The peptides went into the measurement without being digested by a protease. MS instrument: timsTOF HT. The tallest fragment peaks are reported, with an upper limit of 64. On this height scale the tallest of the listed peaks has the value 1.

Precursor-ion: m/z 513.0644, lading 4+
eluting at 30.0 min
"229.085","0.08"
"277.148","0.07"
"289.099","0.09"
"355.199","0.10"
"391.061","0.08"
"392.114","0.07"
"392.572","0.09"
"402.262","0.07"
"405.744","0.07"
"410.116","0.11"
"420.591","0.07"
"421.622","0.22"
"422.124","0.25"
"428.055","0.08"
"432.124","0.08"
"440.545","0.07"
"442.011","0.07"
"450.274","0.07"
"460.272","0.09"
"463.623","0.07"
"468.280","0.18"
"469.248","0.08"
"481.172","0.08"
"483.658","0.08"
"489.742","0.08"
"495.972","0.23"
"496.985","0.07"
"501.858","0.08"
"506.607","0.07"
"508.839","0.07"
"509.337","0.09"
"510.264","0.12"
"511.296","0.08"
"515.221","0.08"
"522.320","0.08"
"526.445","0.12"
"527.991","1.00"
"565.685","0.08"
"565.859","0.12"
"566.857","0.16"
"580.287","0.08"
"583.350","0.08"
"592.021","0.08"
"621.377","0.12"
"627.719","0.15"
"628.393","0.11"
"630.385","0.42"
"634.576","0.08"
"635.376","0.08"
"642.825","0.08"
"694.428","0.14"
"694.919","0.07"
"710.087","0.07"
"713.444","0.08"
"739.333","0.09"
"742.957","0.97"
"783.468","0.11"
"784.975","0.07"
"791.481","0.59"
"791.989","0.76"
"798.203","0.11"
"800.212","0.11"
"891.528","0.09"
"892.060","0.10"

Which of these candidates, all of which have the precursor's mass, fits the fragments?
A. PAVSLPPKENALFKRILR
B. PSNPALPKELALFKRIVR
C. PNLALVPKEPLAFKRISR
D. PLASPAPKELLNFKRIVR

A. For the b and y ions, the match counts are 14 for A, 0 for B, 0 for C and 0 for D.

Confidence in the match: very strong
Assignments: 508.839 = y8++; 565.859 = y9++; 630.385 = y10++; 420.591 = y10+++; 694.428 = y11++; 742.957 = y12++; 791.481 = y13++; 527.991 = y13+++; 565.685 = y14+++; 891.528 = y15++; 627.719 = y16+++; 355.199 = b4; 468.280 = b5; 460.272 = b9++; 621.377 = y10-H2O++; 450.274 = b5-H2O; 509.337 = y8++ 13C; 791.989 = y13++ 13C